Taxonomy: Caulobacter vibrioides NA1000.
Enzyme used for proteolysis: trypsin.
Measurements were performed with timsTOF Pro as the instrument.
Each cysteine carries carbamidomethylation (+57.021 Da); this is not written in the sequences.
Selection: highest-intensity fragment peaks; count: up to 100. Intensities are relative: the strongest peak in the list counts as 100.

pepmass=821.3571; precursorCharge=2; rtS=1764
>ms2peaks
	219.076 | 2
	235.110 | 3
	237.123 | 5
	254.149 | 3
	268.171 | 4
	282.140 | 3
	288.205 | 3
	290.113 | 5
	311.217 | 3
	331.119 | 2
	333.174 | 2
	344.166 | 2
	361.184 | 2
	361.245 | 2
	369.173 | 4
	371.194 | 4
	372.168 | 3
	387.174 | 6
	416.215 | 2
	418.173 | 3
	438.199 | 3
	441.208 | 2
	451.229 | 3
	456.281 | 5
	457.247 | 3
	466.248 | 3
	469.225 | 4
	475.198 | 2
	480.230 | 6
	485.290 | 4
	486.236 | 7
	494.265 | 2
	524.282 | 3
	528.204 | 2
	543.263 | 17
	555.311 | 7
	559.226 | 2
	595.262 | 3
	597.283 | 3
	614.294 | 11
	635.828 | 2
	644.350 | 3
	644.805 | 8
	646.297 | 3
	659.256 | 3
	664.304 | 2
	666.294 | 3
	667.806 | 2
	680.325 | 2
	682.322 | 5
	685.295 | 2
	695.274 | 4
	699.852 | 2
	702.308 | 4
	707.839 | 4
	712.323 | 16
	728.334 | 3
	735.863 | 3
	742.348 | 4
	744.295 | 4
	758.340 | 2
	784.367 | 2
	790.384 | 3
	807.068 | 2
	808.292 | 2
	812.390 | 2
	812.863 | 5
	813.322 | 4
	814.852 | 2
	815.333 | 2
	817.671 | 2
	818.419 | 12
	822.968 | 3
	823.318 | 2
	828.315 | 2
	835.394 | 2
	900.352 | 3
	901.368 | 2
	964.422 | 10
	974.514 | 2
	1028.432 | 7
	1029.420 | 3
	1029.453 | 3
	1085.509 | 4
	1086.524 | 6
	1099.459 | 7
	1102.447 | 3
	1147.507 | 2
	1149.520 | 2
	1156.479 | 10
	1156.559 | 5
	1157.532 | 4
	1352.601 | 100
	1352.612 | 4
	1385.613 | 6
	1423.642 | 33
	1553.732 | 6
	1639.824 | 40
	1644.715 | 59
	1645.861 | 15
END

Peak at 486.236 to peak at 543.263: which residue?
A residue mass of 57.021, that of glycine (G), matches the observed gap of 57.027.

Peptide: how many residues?
Length: 17 residues.

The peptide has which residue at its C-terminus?
Residue: lysine (K).

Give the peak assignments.
1352.601 y14 | 1423.642 y15 | 543.263 b6 | 712.323 y15^2 | 614.294 b7 | 964.422 y10-CH4SO | 1156.479 y12 | 1028.432 y10 | 1099.459 y11 | 486.236 b5 | 387.174 b4 | 480.230 y4 | 290.113 b3 | 742.348 b9 | 813.322 y7 | 666.294 y6 | 254.149 int PVG | 1029.453 b12-H2O | 900.352 y8 | 595.262 y5 | 680.325 y15-CH4SO^2 | 667.806 y14-H2O^2 | 219.076 b2

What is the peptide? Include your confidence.
SMAPVGAGASM[Oxidation]ADMMAK
Reliability: 0.99

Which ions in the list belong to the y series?
y4, y5, y6, y7, y8, y10, y11, y12, y14 and y15.

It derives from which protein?
Translation initiation factor IF-2 (infB, Q9AC25), residues 782 to 798.